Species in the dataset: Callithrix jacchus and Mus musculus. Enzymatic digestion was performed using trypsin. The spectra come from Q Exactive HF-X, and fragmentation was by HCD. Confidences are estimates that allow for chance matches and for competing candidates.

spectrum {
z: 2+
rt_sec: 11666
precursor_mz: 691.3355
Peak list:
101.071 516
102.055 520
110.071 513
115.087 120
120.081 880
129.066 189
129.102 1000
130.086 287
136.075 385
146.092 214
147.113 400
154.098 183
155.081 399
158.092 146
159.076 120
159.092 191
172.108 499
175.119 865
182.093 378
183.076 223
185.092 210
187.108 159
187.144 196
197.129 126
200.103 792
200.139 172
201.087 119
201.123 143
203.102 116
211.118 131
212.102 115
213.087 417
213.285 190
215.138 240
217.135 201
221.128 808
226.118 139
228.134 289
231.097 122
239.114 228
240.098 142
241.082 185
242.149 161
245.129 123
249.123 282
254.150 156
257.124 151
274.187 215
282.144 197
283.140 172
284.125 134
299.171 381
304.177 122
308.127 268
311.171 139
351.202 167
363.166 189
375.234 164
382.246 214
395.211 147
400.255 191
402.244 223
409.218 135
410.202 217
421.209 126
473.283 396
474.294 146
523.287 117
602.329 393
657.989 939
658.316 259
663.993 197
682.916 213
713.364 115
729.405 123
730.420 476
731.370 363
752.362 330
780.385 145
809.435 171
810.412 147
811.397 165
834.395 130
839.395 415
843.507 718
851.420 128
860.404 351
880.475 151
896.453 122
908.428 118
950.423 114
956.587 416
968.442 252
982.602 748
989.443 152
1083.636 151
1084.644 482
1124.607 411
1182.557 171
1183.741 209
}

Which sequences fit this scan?
QATLESPSFLC[+58.0055]K [0.99]

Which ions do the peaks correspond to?
129.10: y1-H2O | 120.08: Imm-F | 200.10: b2 | 102.06: Imm-E | 101.07: a1 | 172.11: a2 | 839.40: y7 | 147.11: y1 | 182.09: b2-H2O | 752.36: y6 | 130.09: y1-NH3 | 308.13: y2 | 968.44: y8 | 183.08: b2-NH3 | 283.14: b3-H2O | 1182.56: y10 | 284.13: b3-NH3 | 421.21: y3 | 950.42: y8-H2O
Apparently also in the isolation window: QAVQILQQVTVR, 2+, precursor 691.91. Ions: 175.12: y1 | 274.19: y2 | 299.17: b3 | 375.23: y3 | 730.42: y6 | 843.51: y7 | 956.59: y8 | 1084.64: y9